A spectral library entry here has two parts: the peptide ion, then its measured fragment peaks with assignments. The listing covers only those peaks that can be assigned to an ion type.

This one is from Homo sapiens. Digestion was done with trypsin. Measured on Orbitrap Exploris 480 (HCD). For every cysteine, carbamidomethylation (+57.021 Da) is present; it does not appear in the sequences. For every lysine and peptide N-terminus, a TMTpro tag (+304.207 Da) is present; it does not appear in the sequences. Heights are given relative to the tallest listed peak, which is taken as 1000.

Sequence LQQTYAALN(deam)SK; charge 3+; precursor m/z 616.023
m/z 136.0754, rel 1000, assignment imm. Y
m/z 653.3776, rel 783, assignment y3+
m/z 775.4615, rel 447, assignment b4+
m/z 538.3506, rel 438, assignment y2+
m/z 546.3560, rel 381, assignment b2+
m/z 674.4141, rel 372, assignment b3+
m/z 757.4503, rel 371, assignment b4-H2O+
m/z 418.2975, rel 349, assignment b1+
m/z 451.3191, rel 330, assignment y1+
m/z 305.2140, rel 184, assignment intact tag
m/z 766.4610, rel 176, assignment y4+
m/z 1080.6005, rel 113, assignment b7+
m/z 212.1026, rel 109, assignment internal-QT-H2O
m/z 938.5207, rel 107, assignment b5+
m/z 1009.5582, rel 105, assignment b6+
m/z 635.3672, rel 72, assignment y3-H2O+
m/z 390.3023, rel 70, assignment a1+
m/z 157.1332, rel 69, assignment internal-AL-CO
m/z 237.1229, rel 62, assignment internal-TY-CO
m/z 646.4182, rel 52, assignment a3+
m/z 235.1071, rel 50, assignment internal-YA
m/z 920.5117, rel 49, assignment b5-H2O+
m/z 207.1123, rel 47, assignment internal-YA-CO
m/z 518.3613, rel 44, assignment a2+
m/z 837.4985, rel 44, assignment y5+
m/z 306.1443, rel 40, assignment internal-YAA
m/z 265.1177, rel 38, assignment internal-TY
m/z 185.1281, rel 33, assignment internal-AL
m/z 230.1129, rel 33, assignment internal-QT
m/z 908.5374, rel 31, assignment y6+
m/z 910.5309, rel 30, assignment a5+
Estimated confidence: 99%

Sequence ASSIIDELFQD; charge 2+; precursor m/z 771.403
m/z 120.0805, rel 1000, assignment imm. F
m/z 663.3986, rel 823, assignment b4+
m/z 1020.5519, rel 717, assignment b7+
m/z 891.5080, rel 559, assignment b6+
m/z 245.0764, rel 462, assignment y2-NH3+
m/z 244.0924, rel 414, assignment y2-H2O+
m/z 550.3148, rel 408, assignment b3+
m/z 776.4825, rel 321, assignment b5+
m/z 229.1179, rel 193, assignment internal-ID
m/z 262.1028, rel 182, assignment y2+
m/z 376.2504, rel 155, assignment b1+
m/z 645.3896, rel 135, assignment b4-H2O+
m/z 276.1339, rel 125, assignment internal-FQ
m/z 992.5582, rel 110, assignment a7+
m/z 358.1603, rel 109, assignment internal-IDE
m/z 635.4041, rel 105, assignment a4+
m/z 1133.6348, rel 102, assignment b8+
m/z 463.2825, rel 100, assignment b2+
m/z 305.2141, rel 74, assignment intact tag
m/z 532.3038, rel 72, assignment b3-H2O+
m/z 392.1451, rel 48, assignment y3-NH3+
m/z 215.1388, rel 44, assignment internal-EL-CO
m/z 243.1336, rel 42, assignment internal-EL
m/z 201.1236, rel 35, assignment internal-SI
m/z 409.1701, rel 32, assignment y3+
m/z 1105.6423, rel 30, assignment a8+
Estimated confidence: 99%

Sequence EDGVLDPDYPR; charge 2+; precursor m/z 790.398
m/z 647.3133, rel 1000, assignment y5+
m/z 435.2341, rel 455, assignment y3+
m/z 305.2137, rel 369, assignment intact tag
m/z 933.4824, rel 368, assignment b6+
m/z 175.1185, rel 168, assignment y1+
m/z 1031.5081, rel 101, assignment y9+
m/z 255.1443, rel 86, assignment y2-NH3+
m/z 272.1711, rel 82, assignment y2+
m/z 705.3719, rel 76, assignment b4+
m/z 549.2823, rel 72, assignment b2+
m/z 1145.5629, rel 70, assignment b8+
m/z 136.0754, rel 63, assignment imm. Y
Estimated confidence: 99%